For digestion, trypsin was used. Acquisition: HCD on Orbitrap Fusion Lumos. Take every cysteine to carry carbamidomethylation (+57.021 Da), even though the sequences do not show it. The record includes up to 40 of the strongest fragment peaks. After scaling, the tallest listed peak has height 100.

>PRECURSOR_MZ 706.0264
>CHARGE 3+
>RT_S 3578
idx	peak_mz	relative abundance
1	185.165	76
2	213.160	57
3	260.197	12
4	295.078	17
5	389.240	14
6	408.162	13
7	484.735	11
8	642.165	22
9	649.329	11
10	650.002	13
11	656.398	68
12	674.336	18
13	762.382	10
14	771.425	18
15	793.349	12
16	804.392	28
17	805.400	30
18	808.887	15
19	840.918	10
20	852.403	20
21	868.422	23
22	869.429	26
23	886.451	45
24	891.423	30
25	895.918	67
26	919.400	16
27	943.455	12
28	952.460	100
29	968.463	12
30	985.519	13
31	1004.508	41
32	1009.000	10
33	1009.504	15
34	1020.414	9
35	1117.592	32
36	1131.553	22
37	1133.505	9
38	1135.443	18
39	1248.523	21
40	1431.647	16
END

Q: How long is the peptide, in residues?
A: Number of residues: 20.

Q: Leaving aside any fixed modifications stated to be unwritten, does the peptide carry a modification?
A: None.

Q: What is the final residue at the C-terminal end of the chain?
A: Lysine, K.

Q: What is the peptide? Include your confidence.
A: VLISSGKSDDEVDDPAVELK
Probability correct: 99%

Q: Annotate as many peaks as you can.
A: a2+ = 185.165; b2+ = 213.160; y2+ = 260.197; y3+ = 389.240; y6+ = 656.398; y7+ = 771.425; y15++ = 808.887; y16++ = 852.403; y8-NH3+ = 869.429; y8+ = 886.451; y17++ = 895.918; y18-H2O++ = 943.455; y18++ = 952.460; y9+ = 985.519; y19++ = 1009.000; y19++ M+1 = 1009.504; b11+ = 1131.553; y13+ = 1431.647

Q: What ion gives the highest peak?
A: You are looking at y18++ at m/z 952.460, which corresponds to the last 18 residues (ISSGKSDDEVDDPAVELK), charge 2+.

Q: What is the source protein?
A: Collagen alpha-3(VI) chain (COL6A3, P12111), residues 1341 to 1360.

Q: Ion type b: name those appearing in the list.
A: b2 and b11.